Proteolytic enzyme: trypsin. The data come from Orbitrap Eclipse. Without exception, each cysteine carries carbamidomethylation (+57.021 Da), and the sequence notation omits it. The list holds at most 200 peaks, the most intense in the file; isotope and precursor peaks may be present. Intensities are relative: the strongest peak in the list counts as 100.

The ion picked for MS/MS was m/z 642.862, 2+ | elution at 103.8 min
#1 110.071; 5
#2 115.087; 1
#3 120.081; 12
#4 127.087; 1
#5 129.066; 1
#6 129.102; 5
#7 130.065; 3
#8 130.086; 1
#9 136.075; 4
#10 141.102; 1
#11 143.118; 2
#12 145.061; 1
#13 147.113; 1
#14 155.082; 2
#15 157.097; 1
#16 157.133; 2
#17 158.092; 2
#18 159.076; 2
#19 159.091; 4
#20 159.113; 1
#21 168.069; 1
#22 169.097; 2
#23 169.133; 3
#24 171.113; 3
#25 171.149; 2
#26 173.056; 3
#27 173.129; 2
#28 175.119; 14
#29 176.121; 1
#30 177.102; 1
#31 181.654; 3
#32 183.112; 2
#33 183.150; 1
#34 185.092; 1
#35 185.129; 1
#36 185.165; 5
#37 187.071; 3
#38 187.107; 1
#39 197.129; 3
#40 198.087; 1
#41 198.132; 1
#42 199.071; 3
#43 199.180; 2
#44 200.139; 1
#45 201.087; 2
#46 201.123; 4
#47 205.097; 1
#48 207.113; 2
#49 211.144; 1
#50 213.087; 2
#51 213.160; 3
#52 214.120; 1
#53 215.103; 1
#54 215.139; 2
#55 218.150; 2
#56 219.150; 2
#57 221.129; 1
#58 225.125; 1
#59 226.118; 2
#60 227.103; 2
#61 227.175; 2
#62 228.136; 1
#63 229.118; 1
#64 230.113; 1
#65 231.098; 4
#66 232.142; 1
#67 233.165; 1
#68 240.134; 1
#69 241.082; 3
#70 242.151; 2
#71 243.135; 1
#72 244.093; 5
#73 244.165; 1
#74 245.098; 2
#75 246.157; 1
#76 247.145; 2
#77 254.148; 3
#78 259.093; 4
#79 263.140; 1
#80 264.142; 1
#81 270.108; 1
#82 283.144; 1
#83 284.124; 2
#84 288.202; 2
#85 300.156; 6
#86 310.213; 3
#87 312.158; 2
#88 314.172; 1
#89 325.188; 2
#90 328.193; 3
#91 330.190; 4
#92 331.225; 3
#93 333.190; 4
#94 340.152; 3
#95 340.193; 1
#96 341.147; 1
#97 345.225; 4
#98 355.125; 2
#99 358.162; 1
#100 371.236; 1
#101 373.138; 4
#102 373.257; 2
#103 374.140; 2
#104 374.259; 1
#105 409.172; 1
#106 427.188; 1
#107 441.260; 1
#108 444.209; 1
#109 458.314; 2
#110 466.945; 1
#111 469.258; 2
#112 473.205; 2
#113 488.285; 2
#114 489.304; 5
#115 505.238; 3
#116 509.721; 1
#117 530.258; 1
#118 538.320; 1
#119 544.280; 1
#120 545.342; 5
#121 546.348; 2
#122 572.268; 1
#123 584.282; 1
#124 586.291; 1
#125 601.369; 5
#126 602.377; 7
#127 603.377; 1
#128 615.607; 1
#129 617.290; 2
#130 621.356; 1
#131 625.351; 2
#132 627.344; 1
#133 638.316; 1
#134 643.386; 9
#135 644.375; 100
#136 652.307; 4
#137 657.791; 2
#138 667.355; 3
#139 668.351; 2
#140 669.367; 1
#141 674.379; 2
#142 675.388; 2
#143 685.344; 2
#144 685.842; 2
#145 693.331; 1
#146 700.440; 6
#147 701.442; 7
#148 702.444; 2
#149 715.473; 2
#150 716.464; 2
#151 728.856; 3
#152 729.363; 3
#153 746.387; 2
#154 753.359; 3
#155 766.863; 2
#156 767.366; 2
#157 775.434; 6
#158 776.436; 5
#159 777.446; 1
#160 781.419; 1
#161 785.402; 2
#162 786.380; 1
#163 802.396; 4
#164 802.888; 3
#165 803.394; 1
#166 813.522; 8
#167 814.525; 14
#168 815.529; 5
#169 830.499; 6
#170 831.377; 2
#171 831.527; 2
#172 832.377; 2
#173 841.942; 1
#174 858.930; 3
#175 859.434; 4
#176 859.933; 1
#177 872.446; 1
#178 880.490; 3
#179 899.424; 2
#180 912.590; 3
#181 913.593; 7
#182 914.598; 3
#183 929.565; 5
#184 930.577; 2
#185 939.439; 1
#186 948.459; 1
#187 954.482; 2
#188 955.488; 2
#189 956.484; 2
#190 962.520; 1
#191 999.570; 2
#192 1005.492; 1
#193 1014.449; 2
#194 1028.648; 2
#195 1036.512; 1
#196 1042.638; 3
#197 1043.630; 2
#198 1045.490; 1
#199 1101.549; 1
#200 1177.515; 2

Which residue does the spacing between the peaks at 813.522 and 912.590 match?
It works out to 99.068, which fits valine (V) (residue mass 99.068).

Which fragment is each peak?
m/z 175.12: y1
m/z 373.26: y3
m/z 488.29: y4
m/z 601.37: y5
m/z 700.44: y6
m/z 813.52: y7
m/z 912.59: y8
m/z 173.06: b2
m/z 244.09: b3
m/z 373.14: b4
m/z 158.09: y1-17
m/z 355.13: b4-18
m/z 145.06: a2
m/z 176.12: y1 iso1
m/z 245.10: b3 iso1
m/z 374.14: b4 iso1

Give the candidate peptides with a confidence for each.
N[Deamidated]GAEVLVLDVVR
Reliability: 99%
Not ruled out: none close

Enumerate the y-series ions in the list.
y1, y3, y4, y5, y6, y7 and y8.

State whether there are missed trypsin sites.
It has none.

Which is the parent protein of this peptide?
Carotenoid cleavage oxygenase (Rv0654, P9WPR5), residues 324 to 335.